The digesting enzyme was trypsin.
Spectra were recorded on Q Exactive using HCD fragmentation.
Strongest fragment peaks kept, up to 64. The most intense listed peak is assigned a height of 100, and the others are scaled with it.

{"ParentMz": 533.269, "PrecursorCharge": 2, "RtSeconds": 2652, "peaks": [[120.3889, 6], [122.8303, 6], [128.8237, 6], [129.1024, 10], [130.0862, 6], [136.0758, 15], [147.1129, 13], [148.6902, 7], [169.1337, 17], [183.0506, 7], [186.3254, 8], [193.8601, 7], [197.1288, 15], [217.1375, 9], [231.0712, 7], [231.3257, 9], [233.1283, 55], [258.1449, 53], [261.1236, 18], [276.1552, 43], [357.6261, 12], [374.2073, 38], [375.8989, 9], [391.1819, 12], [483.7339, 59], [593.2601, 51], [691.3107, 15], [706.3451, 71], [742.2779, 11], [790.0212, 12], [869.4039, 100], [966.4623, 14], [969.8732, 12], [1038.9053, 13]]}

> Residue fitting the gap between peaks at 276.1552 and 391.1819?
For a gap of 115.0267, the match is aspartate (D), with residue mass 115.0269.

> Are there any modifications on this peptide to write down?
None to report.

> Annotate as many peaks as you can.
y1	147.11
y2	276.16
y3	391.18
y5	593.26
y6	706.35
y7	869.40
y8	966.46
y8^2	483.73
b2	197.13
y1-H2O	129.10
y1-NH3	130.09
y2-H2O	258.14
a2	169.13
int PY-CO	233.13
int PY	261.12
int PYL	374.21
int PYLMAD	691.31
immonium Y	136.08

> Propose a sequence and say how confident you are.
VPYLMADEK (prob. 99%)

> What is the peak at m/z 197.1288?
m/z 197.1288 = b2; the first 2 residues (VP), charge 1+.

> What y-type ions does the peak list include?
y1, y2, y3, y5, y6, y7 and y8.

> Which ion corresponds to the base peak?
What appears at m/z 869.4039 is y7, namely the last 7 residues (YLMADEK), charge 1+.